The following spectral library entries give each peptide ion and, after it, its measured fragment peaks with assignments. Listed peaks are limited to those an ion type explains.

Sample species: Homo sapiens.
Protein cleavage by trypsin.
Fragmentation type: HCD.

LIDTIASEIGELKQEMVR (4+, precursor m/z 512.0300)
175.120/13% y1; 187.072/8% int GE; 189.089/12% int DT-CO; 199.073/10% int DT-H2O; 199.182/32% a2;
215.141/9% int TI; 217.083/25% int DT; 227.177/12% b2; 300.157/12% int EIG; 312.158/23% int IDT-H2O;
330.168/15% int IDT; 342.205/8% b3; 395.719/10% y6 2+; 401.206/10% int DTIA; 405.231/10% y3;
425.243/20% b4-H2O; 443.253/22% b4; 452.260/22% y7 2+; 534.275/19% y4; 538.330/9% b5-H2O;
545.294/100% y9 2+; 601.836/43% y10 2+; 657.355/8% y11-H2O 2+; 657.858/9% y11-H2O 2+ isotope; 662.334/55% y5;
666.360/15% y11 2+; 709.874/35% y12 2+; 736.389/14% y13-H2O 2+; 745.393/16% y13 2+; 745.891/17% y13 2+ isotope;
790.430/24% y6; 903.518/11% y7; 1089.577/18% y9
ID confidence: high, 90%